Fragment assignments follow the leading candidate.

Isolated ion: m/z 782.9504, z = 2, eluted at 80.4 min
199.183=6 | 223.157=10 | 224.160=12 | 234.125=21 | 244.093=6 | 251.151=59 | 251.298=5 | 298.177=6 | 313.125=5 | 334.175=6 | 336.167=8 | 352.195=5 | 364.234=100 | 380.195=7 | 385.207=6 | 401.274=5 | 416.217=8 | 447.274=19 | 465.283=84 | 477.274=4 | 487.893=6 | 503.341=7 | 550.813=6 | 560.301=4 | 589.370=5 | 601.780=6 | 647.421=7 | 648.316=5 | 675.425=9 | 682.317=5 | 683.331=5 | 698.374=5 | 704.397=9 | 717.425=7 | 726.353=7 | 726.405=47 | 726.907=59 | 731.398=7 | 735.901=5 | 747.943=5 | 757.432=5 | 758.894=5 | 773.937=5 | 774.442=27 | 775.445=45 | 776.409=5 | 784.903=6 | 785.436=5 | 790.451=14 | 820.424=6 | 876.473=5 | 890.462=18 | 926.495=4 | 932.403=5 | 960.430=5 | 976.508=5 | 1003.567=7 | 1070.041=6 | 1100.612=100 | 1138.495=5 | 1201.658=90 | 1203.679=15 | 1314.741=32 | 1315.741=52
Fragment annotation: a2 at 223.16, b2 at 251.15, b3 at 364.23, b4-H2O at 447.27, b4 at 465.28, y9²⁺ at 550.81, y5 at 589.37, a6 at 647.42, b6 at 675.43, y12²⁺ at 726.41, y12²⁺ iso1 at 726.91, y6-H2O at 757.43, prec-H2O²⁺ at 773.94, prec-NH3²⁺ at 774.44, y6 at 775.45, b7 at 790.45, y7 at 890.46, y8 at 1003.57, y9 at 1100.61, y10 at 1201.66, y11 at 1314.74, y11 iso1 at 1315.74
Top hit: LHITPIDWSTILR, probability 0.99
PTMs: none
Chemical formula: C73H117N19O19
Precursor error: +5.7 ppm
Intensity explained: 75%
Backbone bonds with an ion: 8 of 12
Observed mass: 1563.886 Da

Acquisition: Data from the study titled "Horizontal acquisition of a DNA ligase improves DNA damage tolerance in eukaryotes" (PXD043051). This sample is of Adineta vaga origin. Experimental condition: material: whole animal soluble protein extract. The protease here was trypsin. Spectra were acquired on timsTOF Pro.